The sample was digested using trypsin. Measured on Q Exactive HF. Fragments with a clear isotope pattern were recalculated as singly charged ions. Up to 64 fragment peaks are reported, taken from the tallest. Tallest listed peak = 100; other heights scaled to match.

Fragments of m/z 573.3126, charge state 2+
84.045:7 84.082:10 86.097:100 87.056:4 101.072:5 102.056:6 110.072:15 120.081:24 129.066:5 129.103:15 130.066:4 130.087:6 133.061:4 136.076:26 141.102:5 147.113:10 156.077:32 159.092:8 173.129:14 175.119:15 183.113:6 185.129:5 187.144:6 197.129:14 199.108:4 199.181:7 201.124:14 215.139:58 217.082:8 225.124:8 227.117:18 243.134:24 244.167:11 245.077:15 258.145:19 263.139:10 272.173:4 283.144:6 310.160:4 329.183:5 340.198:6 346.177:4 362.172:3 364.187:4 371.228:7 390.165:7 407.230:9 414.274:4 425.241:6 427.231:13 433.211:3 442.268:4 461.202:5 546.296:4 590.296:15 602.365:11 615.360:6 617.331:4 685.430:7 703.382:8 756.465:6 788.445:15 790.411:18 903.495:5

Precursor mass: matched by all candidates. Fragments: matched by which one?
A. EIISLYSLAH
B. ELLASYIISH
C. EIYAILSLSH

EIISLYSLAH, listed as A. Ion matches (b and y): 9 for A, 4 for B and 3 for C.

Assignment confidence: secure
Assigned peaks: 156.077 (y1) | 227.117 (y2) | 340.198 (y3) | 427.231 (y4) | 590.296 (y5) | 703.382 (y6) | 790.411 (y7) | 903.495 (y8) | 243.134 (b2) | 225.124 (b2-H2O) | 425.241 (b4-H2O) | 102.056 (a1) | 215.139 (a2) | 173.129 (internal IS-CO) | 183.113 (internal IS-H2O) | 185.129 (internal LA) | 201.124 (internal IS) | 346.177 (internal SLY-H2O) | 364.187 (internal SLY) | 84.045 (immonium E-H2O) | 86.097 (immonium L/I) | 110.072 (immonium H) | 136.076 (immonium Y)